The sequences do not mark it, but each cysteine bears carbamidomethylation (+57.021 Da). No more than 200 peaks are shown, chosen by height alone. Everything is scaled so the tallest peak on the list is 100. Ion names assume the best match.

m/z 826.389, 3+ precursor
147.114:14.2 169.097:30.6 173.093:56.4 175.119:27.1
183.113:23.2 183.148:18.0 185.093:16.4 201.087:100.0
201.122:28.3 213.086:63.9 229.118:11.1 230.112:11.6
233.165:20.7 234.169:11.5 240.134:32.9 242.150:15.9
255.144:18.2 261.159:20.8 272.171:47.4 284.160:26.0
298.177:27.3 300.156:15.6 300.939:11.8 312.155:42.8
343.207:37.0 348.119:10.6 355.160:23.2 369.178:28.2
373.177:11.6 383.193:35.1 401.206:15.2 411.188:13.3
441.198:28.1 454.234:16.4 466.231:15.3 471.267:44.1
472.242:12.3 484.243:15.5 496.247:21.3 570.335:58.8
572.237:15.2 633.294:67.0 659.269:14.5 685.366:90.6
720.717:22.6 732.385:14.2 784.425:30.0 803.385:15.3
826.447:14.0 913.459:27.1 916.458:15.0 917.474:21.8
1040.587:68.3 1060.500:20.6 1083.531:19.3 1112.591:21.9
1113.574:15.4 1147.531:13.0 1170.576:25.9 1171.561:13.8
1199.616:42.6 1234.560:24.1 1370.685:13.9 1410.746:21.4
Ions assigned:
201.09,b2
685.37,y6
213.09,internal PD
570.34,y5
173.09,a2
272.17,y2
471.27,y4
312.16,internal PDV
343.21,y3
383.19,b4-H2O
169.10,internal AP
784.43,y7
201.12,internal VT
441.20,internal PDVE
175.12,y1
913.46,y8
1170.58,y11-CH4SO
1234.56,y11
183.11,internal VT-H2O
1060.50,y9
255.14,y2-NH3
185.09,internal PD-CO
454.23,b5-H2O
300.16,b3
572.24,internal PDVEM
401.21,b4
659.27,internal PDVEMS
1370.69,y13-CH4SO
1147.53,y10
472.24,b5
229.12,internal EV
348.12,internal EMS
Candidates, best first:
  AEVTAPDVEMSLSSM(+15.99)EVDVQAPR: 99%
Chemical formula: C102H169N27O40S2
Monoisotopic mass: 2476.1462 Da
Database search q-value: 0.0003
Protein: Protein AHNAK2 (AHNAK2, Q8IVF2)
Taxon: Homo sapiens

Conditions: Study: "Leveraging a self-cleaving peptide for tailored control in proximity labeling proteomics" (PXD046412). The biological material was derived from Homo sapiens. The sample: material: cells; extract: streptavidin pull-down of biotinylated proteins. Peptides were produced with trypsin as the protease. Data acquired on Q Exactive HF. The software merged each recognised isotope cluster into one peak at charge 1.